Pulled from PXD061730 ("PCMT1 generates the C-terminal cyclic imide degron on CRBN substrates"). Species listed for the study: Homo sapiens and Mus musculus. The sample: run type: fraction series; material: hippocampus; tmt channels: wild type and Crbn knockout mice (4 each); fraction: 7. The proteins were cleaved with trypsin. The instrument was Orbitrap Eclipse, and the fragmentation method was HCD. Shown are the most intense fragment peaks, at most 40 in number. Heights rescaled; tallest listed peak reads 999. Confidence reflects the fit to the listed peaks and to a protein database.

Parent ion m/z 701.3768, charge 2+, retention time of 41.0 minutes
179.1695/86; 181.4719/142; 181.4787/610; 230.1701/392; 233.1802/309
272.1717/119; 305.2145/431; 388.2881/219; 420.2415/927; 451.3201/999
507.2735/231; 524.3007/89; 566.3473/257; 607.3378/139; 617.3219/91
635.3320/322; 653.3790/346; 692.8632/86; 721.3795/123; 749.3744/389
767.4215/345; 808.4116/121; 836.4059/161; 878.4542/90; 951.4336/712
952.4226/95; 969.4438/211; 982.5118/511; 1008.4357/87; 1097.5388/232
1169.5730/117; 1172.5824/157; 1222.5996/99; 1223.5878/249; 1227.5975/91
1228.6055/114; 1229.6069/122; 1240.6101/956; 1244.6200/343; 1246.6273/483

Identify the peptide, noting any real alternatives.
(+304.21)-DSQNSDK(+304.21) (very high, 99%)

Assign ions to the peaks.
y1 451.3201
b1 420.2415
b6 951.4336
y6 982.5118
cleaved tag 305.2145
b4 749.3744
y3 653.3790
y4 767.4215
b3 635.3320
y2 566.3473
b2 507.2735
b5 836.4059
a3 607.3378
a4 721.3795
a5 808.4116
b3-H2O 617.3219
y5-NH3 878.4542
p-NH3²⁺ 692.8632